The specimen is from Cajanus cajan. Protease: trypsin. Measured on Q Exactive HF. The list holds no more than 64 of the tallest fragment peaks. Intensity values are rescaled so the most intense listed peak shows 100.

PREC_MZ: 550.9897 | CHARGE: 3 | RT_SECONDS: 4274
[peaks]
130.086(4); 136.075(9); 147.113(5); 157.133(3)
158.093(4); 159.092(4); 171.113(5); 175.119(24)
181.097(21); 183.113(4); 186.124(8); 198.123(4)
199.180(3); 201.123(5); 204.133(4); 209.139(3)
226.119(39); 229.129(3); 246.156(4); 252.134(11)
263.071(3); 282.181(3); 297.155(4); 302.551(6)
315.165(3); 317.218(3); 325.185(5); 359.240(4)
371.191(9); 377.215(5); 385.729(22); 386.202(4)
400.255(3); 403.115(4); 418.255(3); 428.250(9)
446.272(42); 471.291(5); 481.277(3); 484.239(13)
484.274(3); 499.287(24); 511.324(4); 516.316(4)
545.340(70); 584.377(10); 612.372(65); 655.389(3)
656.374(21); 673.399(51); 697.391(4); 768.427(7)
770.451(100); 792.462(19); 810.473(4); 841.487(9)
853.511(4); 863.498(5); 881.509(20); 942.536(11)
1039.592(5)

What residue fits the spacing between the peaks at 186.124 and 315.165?
The separation is 129.041, consistent with glutamate (E) at residue mass 129.043.

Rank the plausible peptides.
KGELAIPTAPQVSLAR
Probability correct: 0.99

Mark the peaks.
{"158.09": "y1-NH3", "175.12": "y1", "183.11": "internal SL-H2O", "186.12": "b2", "198.12": "internal PQ-CO", "201.12": "internal SL", "226.12": "internal PQ", "229.13": "y2-NH3", "246.16": "y2", "282.18": "internal AIP", "297.16": "b3-H2O", "315.17": "b3", "325.19": "internal PQV", "359.24": "y3", "371.19": "internal GELA", "377.22": "y7-NH3^2", "385.73": "y7^2", "400.26": "a4", "428.25": "b4", "446.27": "y4", "471.29": "a5", "481.28": "b5-H2O", "499.29": "b5", "545.34": "y5", "584.38": "a6", "612.37": "b6", "655.39": "y6-H2O", "656.37": "y6-NH3", "673.40": "y6", "770.45": "y7", "792.46": "b8-H2O", "810.47": "b8", "841.49": "y8", "853.51": "a9", "863.50": "b9-H2O", "881.51": "b9", "942.54": "y9", "1039.59": "y10"}

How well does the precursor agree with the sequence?
Calc. m/z 550.9894, error +0.5 ppm.

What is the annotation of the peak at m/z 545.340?
m/z 545.340 is labelled y5, which refers to the last 5 residues (VSLAR), charge 1+.